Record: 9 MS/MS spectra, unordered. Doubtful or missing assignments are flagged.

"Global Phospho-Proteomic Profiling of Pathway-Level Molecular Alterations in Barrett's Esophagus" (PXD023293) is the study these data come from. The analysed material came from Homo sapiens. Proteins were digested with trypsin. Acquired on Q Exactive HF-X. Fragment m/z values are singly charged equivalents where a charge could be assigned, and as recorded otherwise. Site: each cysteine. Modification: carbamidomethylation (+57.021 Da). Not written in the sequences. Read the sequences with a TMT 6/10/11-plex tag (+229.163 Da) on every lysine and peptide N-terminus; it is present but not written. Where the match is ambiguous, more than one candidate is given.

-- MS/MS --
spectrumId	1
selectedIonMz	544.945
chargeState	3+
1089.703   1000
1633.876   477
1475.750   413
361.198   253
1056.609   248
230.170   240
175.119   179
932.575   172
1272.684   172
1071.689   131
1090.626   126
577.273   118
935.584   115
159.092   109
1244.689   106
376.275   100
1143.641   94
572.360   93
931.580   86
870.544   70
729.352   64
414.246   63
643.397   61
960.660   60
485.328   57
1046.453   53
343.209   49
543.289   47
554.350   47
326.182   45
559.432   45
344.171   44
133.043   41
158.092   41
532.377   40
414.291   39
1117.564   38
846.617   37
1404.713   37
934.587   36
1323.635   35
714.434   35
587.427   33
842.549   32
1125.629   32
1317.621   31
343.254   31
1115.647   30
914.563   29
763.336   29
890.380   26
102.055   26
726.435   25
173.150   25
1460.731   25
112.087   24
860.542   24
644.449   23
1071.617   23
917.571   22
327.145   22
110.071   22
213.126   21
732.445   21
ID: IAASATCGEEAPAR [0.90]
Theoretical neutral mass: 1631.8140 Da
Precursor neutral mass: 1631.813 Da
Fragment matches:
  102.055 immonium E
  112.087 immonium R-NH3
  133.043 immonium C(cam)
  158.092 y(1)-NH3
  175.119 y(1)
  230.170 intact tag
  326.182 y(3)-NH3
  343.209 y(3)
  343.254 b(1)
  414.246 y(4)
  414.291 b(2)
  485.328 b(3)
  543.289 y(5)
  554.350 b(4)-H2O
  572.360 b(4)
  643.397 b(5)
  726.435 b(6)-H2O
  729.352 y(7)

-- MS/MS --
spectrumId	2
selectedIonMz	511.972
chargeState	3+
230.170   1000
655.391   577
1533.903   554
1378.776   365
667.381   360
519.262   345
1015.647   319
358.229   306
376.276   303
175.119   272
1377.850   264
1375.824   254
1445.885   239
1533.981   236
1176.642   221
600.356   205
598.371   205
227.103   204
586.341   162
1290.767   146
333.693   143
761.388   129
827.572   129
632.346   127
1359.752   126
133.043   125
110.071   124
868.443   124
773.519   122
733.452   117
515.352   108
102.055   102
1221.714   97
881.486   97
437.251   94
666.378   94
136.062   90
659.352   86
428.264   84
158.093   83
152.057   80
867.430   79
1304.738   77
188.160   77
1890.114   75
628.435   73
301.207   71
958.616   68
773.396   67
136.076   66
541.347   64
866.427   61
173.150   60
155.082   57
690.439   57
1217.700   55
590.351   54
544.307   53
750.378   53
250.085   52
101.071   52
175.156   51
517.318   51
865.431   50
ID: SSDLEQLRK [0.98]
Theoretical neutral mass: 1532.8928 Da
Precursor neutral mass: 1532.894 Da
Fragment matches:
  101.071 immonium Q
  102.055 immonium E
  230.170 intact tag
  376.276 y(1)
  515.352 y(2)-NH3
  519.262 b(3)
  600.356 y(8)-H2O++
  628.435 y(3)-NH3
  632.346 b(4)
  761.388 b(5)
  773.519 y(4)
  1015.647 y(6)
  1217.700 y(8)
  1533.903 precursor

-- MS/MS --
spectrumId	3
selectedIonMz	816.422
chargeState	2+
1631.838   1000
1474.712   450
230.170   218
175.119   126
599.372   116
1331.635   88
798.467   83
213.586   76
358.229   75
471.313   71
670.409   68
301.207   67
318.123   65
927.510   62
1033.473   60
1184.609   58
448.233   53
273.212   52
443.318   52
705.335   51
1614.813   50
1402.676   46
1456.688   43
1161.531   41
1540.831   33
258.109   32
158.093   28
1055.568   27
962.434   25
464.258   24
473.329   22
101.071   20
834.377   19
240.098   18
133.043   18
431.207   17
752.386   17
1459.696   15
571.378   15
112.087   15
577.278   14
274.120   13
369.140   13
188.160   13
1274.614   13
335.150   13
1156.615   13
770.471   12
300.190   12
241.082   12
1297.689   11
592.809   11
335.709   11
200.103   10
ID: AGLQAQEQELCR [0.99]
Theoretical neutral mass: 1630.8300 Da
Precursor neutral mass: 1630.829 Da
Fragment matches:
  101.071 immonium Q
  112.087 immonium R-NH3
  133.043 immonium C(cam)
  158.093 y(1)-NH3
  175.119 y(1)
  230.170 intact tag
  273.212 a(1)
  301.207 b(1)
  318.123 y(2)-NH3
  335.150 y(2)
  358.229 b(2)
  431.207 y(3)-NH3
  443.318 a(3)
  448.233 y(3)
  471.313 b(3)
  571.378 a(4)
  577.278 y(4)
  599.372 b(4)
  670.409 b(5)
  705.335 y(5)
  770.471 a(6)
  798.467 b(6)
  834.377 y(6)
  927.510 b(7)
  962.434 y(7)
  1033.473 y(8)
  1055.568 b(8)
  1156.615 a(9)
  1161.531 y(9)
  1184.609 b(9)
  1274.614 y(10)
  1297.689 b(10)
  1331.635 y(11)
  1631.838 precursor

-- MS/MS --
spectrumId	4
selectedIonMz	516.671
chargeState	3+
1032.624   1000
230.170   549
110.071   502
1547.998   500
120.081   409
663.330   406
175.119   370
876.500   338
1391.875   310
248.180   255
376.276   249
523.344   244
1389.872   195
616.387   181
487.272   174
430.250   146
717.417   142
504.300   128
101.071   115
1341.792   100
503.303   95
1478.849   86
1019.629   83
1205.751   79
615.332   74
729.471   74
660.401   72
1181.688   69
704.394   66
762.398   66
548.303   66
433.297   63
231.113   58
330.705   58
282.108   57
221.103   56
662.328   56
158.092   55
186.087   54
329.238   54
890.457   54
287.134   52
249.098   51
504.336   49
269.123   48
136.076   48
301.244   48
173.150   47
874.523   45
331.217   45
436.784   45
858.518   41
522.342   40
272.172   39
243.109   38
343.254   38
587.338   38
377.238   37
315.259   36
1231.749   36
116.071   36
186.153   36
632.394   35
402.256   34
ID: ITEKLEK [0.50]; or LELTEKK [0.30]; or something unlisted [0.20]
Precursor neutral mass: 1546.991 Da
Fragment matches for the leading candidate:
  230.170 intact tag
  315.259 a(1)
  343.254 b(1)
  376.276 y(1)
  522.342 b(5)++
  1205.751 y(6)
  1547.998 precursor

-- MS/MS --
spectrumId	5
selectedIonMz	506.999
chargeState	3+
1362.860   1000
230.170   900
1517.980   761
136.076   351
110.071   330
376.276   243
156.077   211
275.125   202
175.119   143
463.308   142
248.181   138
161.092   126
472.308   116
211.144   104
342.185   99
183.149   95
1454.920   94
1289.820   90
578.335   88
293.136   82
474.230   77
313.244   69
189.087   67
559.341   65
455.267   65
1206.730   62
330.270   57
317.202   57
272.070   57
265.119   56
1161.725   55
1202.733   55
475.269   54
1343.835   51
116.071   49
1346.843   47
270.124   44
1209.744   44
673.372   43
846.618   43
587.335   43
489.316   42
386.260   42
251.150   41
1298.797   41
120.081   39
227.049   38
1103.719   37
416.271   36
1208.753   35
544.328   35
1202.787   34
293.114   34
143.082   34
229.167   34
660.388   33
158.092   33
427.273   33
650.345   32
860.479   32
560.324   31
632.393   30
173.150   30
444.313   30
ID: SVQEIKK [0.90]
Theoretical neutral mass: 1517.9750 Da
Precursor neutral mass: 1517.975 Da
Fragment matches:
  230.170 intact tag
  317.202 b(1)
  376.276 y(1)
  416.271 b(2)
  544.328 b(3)
  673.372 b(4)
  846.618 y(3)
  1103.719 y(5)
  1202.787 y(6)

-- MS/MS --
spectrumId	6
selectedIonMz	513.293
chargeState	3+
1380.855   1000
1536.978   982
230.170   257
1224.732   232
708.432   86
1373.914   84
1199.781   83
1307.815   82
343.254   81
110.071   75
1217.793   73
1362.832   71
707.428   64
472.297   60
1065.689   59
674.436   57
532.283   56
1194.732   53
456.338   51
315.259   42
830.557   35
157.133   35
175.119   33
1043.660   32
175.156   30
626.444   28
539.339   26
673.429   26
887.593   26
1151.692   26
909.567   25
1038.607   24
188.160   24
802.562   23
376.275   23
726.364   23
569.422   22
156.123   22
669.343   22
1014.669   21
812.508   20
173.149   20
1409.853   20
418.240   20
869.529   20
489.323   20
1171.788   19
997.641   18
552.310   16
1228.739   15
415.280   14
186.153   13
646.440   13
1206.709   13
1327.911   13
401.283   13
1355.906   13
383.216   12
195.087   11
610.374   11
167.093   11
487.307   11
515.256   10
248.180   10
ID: LLIGADGHNSGVR [0.90]
Theoretical neutral mass: 1536.8575 Da
Precursor neutral mass: 1536.857 Da
Fragment matches:
  110.071 immonium H
  175.119 y(1)
  230.170 intact tag
  315.259 a(1)
  343.254 b(1)
  418.240 y(4)
  456.338 b(2)
  515.256 y(5)-NH3
  532.283 y(5)
  552.310 b(9)-NH3++
  569.422 b(3)
  626.444 b(4)
  669.343 y(6)
  726.364 y(7)
  812.508 b(6)
  869.529 b(7)

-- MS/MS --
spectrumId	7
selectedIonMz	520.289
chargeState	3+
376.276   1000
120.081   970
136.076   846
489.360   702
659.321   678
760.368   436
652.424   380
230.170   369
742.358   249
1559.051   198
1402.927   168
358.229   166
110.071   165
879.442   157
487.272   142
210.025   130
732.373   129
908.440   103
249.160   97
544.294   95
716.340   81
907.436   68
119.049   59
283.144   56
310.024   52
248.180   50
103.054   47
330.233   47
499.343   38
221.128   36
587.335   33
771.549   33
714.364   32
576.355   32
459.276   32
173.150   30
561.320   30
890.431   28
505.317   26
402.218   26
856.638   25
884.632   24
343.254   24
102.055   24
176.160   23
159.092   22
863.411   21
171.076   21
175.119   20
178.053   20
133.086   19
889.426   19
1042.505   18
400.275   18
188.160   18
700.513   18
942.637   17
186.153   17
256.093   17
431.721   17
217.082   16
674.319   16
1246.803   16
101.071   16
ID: QEGDTFYIK [0.99]
Theoretical neutral mass: 1557.8445 Da
Precursor neutral mass: 1557.845 Da
Fragment matches:
  101.071 immonium Q
  102.055 immonium E
  120.081 immonium F
  136.076 immonium Y
  217.082 internal DT
  230.170 intact tag
  330.233 a(1)
  358.229 b(1)
  376.276 y(1)
  459.276 a(2)
  487.272 b(2)
  489.360 y(2)
  544.294 b(3)
  652.424 y(3)
  659.321 b(4)
  732.373 a(5)
  742.358 b(5)-H2O
  760.368 b(5)
  879.442 a(6)
  889.426 b(6)-H2O
  907.436 b(6)

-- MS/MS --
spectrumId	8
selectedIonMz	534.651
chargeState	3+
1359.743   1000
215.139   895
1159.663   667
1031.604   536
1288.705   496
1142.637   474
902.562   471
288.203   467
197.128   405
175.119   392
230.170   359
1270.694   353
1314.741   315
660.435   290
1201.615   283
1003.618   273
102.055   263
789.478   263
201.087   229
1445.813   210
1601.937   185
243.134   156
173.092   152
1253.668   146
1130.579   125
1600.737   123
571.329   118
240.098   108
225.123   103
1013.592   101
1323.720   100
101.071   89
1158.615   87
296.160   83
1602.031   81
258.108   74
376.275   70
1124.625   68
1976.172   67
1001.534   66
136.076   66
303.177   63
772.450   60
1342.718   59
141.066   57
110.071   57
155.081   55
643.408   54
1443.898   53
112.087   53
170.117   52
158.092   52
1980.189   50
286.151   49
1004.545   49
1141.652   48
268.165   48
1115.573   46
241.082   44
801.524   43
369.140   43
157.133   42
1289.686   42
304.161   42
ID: LKQQNEDLR [0.90]
Theoretical neutral mass: 1600.9302 Da
Precursor neutral mass: 1600.931 Da
Fragment matches:
  101.071 immonium Q
  102.055 immonium E
  112.087 immonium R-NH3
  158.092 y(1)-NH3
  175.119 y(1)
  230.170 intact tag
  288.203 y(2)
  1314.741 b(7)
  1601.937 precursor

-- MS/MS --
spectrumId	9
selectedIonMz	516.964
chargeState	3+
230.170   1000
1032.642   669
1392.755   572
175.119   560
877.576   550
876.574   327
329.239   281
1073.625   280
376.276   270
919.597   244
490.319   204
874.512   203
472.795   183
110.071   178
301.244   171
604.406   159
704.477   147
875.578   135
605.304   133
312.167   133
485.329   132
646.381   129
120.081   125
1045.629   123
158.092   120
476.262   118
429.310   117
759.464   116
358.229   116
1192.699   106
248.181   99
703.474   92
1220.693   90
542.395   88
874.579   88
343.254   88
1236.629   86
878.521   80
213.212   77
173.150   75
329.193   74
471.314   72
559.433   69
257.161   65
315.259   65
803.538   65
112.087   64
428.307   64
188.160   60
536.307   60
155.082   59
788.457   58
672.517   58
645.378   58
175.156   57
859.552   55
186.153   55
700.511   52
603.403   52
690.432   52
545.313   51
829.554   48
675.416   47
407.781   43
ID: KLEDEFPGR [0.98]
Theoretical neutral mass: 1547.8713 Da
Precursor neutral mass: 1547.870 Da
Fragment matches:
  112.087 immonium R-NH3
  120.081 immonium F
  158.092 y(1)-NH3
  175.119 y(1)
  230.170 intact tag
  312.167 y(3)-NH3
  329.193 y(3)
  472.795 b(4)++
  476.262 y(4)
  559.433 a(1)
  605.304 y(5)
  672.517 a(2)
  700.511 b(2)
  829.554 b(3)
  1045.629 a(5)
  1073.625 b(5)
  1192.699 a(6)
  1220.693 b(6)